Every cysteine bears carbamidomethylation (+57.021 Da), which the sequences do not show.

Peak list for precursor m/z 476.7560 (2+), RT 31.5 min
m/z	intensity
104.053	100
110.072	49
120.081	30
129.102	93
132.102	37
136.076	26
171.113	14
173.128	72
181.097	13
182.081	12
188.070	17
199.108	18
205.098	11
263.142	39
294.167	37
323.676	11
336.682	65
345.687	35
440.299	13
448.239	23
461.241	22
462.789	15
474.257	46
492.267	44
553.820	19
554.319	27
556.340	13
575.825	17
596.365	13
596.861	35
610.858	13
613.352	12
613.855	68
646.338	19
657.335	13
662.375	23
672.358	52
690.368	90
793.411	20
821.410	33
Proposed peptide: RHPTPTML
How sure: high
Mods: none
Monoisotopic mass: 951.4960 Da
Intensity explained: 56%
Protein's organism: Homo sapiens
Order taken from the database: R1-H2, P3-T4, P5-T6
Peak annotations:
104.053	100	Imm-M
110.072	49	Imm-H
120.081	30	?
129.102	93	?
132.102	37	y1
136.076	26	?
171.113	14	internal PT-CO
173.128	72	?
181.097	13	internal PT-H2O
182.081	12	?
188.070	17	?
199.108	18	internal PT
205.098	11	?
263.142	39	y2
294.167	37	b2
323.676	11	?
336.682	65	b6-H2O^2
345.687	35	b6^2
440.299	13	?
448.239	23	?
461.241	22	y4
462.789	15	?
474.257	46	b4-H2O
492.267	44	b4
553.820	19	?
554.319	27	?
556.340	13	?
575.825	17	?
596.365	13	?
596.861	35	?
610.858	13	?
613.352	12	?
613.855	68	?
646.338	19	?
657.335	13	?
662.375	23	a6
672.358	52	b6-H2O
690.368	90	b6
793.411	20	a7
821.410	33	b7

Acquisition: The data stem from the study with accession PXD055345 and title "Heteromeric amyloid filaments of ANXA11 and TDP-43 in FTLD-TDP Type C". Taxon: Homo sapiens. Sample conditions: material: prefrontal cortex, sarkosyl-insoluble filament extract; clinical group: FTLD-TDP type C; extract: sarkosyl-insoluble, chymotrypsin digest; fraction: 4. Digestion protease: chymotrypsin. The instrument was Q Exactive Plus, and the fragmentation method was HCD.